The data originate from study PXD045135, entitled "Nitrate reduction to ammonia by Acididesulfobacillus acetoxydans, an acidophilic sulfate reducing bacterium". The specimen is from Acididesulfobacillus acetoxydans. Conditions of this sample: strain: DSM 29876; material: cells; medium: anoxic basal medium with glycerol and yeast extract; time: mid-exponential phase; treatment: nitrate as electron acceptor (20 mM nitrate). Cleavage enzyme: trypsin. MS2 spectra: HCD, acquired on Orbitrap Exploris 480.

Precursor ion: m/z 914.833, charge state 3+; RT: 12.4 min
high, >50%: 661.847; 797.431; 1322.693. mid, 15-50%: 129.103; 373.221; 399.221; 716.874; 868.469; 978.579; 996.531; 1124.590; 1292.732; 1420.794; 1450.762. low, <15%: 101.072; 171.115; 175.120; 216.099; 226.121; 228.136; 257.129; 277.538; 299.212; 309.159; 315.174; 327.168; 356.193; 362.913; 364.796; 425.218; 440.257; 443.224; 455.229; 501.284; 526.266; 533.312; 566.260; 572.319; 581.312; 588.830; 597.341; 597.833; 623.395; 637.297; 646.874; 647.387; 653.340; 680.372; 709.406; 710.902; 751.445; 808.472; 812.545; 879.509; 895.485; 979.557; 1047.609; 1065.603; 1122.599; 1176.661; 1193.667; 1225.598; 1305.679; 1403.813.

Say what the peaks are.
101.072: imm Q; 171.115: b2; 175.120: y1; 216.099: internal-SQ; 226.121: internal-PQ; 228.136: internal-QV; 299.212: b3; 309.159: internal-QPT-H2O; 327.168: internal-QPT; 356.193: y3-NH3; 373.221: y3; 399.221: y7 2+; 425.218: internal-QQAP; 440.257: b8 2+; 443.224: internal-QQVS; 455.229: internal-QPTQ; 501.284: y4; 526.266: internal-PTQQA; 533.312: b10 2+; 572.319: y5; 581.312: internal-PQVQQ; 588.830: b11-NH3 2+; 597.341: b11 2+; 623.395: b6; 646.874: b12 2+; 653.340: y12-NH3 2+; 661.847: y12 2+; 680.372: internal-PQVQQV; 710.902: b13 2+; 716.874: y13-H2O 2+; 751.445: b7; 797.431: y7; 868.469: y8; 879.509: b8; 978.579: b9; 996.531: y9; 1047.609: b10-H2O; 1065.603: b10; 1124.590: y10; 1176.661: b11-NH3; 1193.667: b11; 1292.732: b12; 1305.679: y12-NH3; 1322.693: y12; 1420.794: b13; 1450.762: y13

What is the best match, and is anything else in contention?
{"AVKPQVQQVSQVQPTQQAPQAQPTR": "confident, 99%"}

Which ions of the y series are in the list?
y1, y3, y4, y5, y7, y8, y9, y10, y12 and y13.

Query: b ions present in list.
b2, b3, b6, b7, b8, b9, b10, b11, b12 and b13.